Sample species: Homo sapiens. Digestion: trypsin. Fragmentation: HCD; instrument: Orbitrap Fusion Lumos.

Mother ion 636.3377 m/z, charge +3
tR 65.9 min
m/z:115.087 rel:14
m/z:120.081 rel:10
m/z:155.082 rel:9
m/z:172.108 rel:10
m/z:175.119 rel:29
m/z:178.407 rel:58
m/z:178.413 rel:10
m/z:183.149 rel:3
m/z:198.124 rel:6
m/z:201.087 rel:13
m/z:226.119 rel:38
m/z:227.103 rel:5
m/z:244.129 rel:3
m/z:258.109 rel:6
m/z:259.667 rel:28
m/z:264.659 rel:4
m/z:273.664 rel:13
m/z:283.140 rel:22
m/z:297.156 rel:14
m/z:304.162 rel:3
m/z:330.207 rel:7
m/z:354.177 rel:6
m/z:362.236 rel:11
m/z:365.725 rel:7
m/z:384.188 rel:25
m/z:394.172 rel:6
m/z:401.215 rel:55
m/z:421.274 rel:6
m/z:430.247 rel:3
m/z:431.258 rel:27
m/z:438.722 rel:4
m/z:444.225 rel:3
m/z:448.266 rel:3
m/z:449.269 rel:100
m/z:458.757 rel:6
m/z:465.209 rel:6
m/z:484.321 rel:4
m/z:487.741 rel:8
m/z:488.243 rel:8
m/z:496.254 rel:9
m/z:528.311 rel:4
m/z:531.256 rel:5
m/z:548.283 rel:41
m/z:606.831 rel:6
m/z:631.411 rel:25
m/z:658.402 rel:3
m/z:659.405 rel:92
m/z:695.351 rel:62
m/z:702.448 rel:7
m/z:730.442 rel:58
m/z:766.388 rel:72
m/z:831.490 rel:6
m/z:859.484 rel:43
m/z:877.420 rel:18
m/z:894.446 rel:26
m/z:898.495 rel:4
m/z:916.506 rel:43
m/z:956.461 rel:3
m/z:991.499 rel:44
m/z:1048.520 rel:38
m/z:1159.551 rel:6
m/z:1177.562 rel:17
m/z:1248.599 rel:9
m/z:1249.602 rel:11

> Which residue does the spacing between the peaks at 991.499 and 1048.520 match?
A residue mass of 57.021, that of glycine (G), matches the observed gap of 57.021.

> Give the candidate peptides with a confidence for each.
  (+304.21)-GSPLAEGPQAFFPER [very high, 99%]

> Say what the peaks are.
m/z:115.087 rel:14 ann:?
m/z:120.081 rel:10 ann:immonium F
m/z:155.082 rel:9 ann:int. GP
m/z:172.108 rel:10 ann:?
m/z:175.119 rel:29 ann:y1+
m/z:178.407 rel:58 ann:?
m/z:178.413 rel:10 ann:?
m/z:183.149 rel:3 ann:?
m/z:198.124 rel:6 ann:int. PQ-CO
m/z:201.087 rel:13 ann:int. AE
m/z:226.119 rel:38 ann:int. PQ
m/z:227.103 rel:5 ann:int. PE
m/z:244.129 rel:3 ann:?
m/z:258.109 rel:6 ann:int. AEG
m/z:259.667 rel:28 ann:?
m/z:264.659 rel:4 ann:?
m/z:273.664 rel:13 ann:?
m/z:283.140 rel:22 ann:int. GPQ
m/z:297.156 rel:14 ann:int. PQA
m/z:304.162 rel:3 ann:y2+
m/z:330.207 rel:7 ann:?
m/z:354.177 rel:6 ann:int. GPQA
m/z:362.236 rel:11 ann:b1+
m/z:365.725 rel:7 ann:?
m/z:384.188 rel:25 ann:y3-NH3+
m/z:394.172 rel:6 ann:?
m/z:401.215 rel:55 ann:y3+
m/z:421.274 rel:6 ann:a2+
m/z:430.247 rel:3 ann:?
m/z:431.258 rel:27 ann:b2-H2O+
m/z:438.722 rel:4 ann:y7-H2O++
m/z:444.225 rel:3 ann:int. PQAF
m/z:448.266 rel:3 ann:?
m/z:449.269 rel:100 ann:b2+
m/z:458.757 rel:6 ann:?
m/z:465.209 rel:6 ann:?
m/z:484.321 rel:4 ann:?
m/z:487.741 rel:8 ann:y8-NH3++
m/z:488.243 rel:8 ann:y8-NH3++ 13C
m/z:496.254 rel:9 ann:y8++
m/z:528.311 rel:4 ann:b3-H2O+
m/z:531.256 rel:5 ann:y4-NH3+
m/z:548.283 rel:41 ann:y4+
m/z:606.831 rel:6 ann:?
m/z:631.411 rel:25 ann:a4+
m/z:658.402 rel:3 ann:?
m/z:659.405 rel:92 ann:b4+
m/z:695.351 rel:62 ann:y5+
m/z:702.448 rel:7 ann:a5+
m/z:730.442 rel:58 ann:b5+
m/z:766.388 rel:72 ann:y6+
m/z:831.490 rel:6 ann:a6+
m/z:859.484 rel:43 ann:b6+
m/z:877.420 rel:18 ann:y7-NH3+
m/z:894.446 rel:26 ann:y7+
m/z:898.495 rel:4 ann:b7-H2O+
m/z:916.506 rel:43 ann:b7+
m/z:956.461 rel:3 ann:?
m/z:991.499 rel:44 ann:y8+
m/z:1048.520 rel:38 ann:y9+
m/z:1159.551 rel:6 ann:y10-H2O+
m/z:1177.562 rel:17 ann:y10+
m/z:1248.599 rel:9 ann:y11+
m/z:1249.602 rel:11 ann:y11+ 13C

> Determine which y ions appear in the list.
y1, y2, y3, y4, y5, y6, y7, y8, y9, y10 and y11.

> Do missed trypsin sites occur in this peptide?
No missed cleavages.

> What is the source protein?
RelA-associated inhibitor (PPP1R13L, Q8WUF5), residues 186 to 200.

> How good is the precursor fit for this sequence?
Using the theoretical m/z of 636.3376, one obtains an error of +0.2 ppm.